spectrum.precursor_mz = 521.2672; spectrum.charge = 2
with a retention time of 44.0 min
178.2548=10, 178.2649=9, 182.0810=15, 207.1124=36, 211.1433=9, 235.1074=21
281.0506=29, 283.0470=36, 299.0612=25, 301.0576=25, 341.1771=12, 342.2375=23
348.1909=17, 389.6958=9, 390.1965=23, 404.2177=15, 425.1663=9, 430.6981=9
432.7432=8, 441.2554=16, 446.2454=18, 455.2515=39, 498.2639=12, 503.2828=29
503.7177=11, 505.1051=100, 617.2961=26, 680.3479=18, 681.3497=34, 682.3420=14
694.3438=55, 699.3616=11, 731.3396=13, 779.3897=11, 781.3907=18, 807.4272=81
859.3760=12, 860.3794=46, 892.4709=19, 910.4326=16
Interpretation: AYLSKAM(ox)EI [very strong]
Modifications: oxidation on M7
Backbone bonds with an ion: 4 of 8
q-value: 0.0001
From protein: Serine/threonine-protein kinase RIO1 (RIOK1, Q9BRS2)
Taxon: Homo sapiens
Neutral mass: 1040.520 Da
Residues whose order the peaks leave open: A1-Y2, S4-M7
Peak identities: 694.34 (y6) | 807.43 (y7) | 404.22 (y7^2+) | 235.11 (b2) | 348.19 (b3) | 781.39 (b7) | 910.43 (b8) | 207.11 (a2)

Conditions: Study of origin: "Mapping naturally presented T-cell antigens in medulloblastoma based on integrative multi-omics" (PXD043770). The sample was taken from Homo sapiens. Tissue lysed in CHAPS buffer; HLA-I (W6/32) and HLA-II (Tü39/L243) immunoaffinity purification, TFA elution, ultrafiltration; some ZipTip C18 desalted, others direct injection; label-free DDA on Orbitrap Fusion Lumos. Conditions of this sample: material: brain tumor tissue; clinical group: medulloblastoma; extract: HLA class I immunoprecipitation (W6/32). These are peptides measured without any protease digest. The instrument was Orbitrap Fusion Lumos, and the fragmentation method was CID.